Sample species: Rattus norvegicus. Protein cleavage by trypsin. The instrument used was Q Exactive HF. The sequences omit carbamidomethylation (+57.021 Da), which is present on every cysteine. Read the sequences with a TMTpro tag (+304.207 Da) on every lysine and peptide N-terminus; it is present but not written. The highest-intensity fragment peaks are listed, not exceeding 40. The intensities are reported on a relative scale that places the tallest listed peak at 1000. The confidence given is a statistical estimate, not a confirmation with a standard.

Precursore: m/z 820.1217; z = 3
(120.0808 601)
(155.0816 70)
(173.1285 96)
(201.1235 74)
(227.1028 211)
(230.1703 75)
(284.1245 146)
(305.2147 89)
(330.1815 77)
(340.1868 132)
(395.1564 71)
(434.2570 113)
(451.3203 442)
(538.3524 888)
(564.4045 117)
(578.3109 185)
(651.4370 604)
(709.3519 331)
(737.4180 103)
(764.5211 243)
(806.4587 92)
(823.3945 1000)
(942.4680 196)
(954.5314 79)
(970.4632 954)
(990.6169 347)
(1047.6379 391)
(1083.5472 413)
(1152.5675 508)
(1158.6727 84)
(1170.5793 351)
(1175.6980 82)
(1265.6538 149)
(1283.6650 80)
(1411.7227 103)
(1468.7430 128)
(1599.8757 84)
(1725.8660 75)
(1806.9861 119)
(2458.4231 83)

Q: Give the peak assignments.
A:
451.3203: y1
538.3524: y2
651.4370: y3
764.5211: y4
990.6169: y6
1047.6379: y7
1175.6980: y8
434.2570: b1
578.3109: b3
709.3519: b4
823.3945: b5
970.4632: b6
1083.5472: b7
1170.5793: b8
1283.6650: b9
1411.7227: b10
1468.7430: b11
1158.6727: y8-NH3
1152.5675: b8-H2O
1265.6538: b9-H2O
942.4680: a6
155.0816: int(GP)
173.1285: int(IS-CO)
201.1235: int(IS)
227.1028: int(PE)
284.1245: int(GPE)
340.1868: int(PEL)
120.0808: immonium F
305.2147: tag ion

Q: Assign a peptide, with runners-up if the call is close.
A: ESGMNFISIQGPELLSK (99%)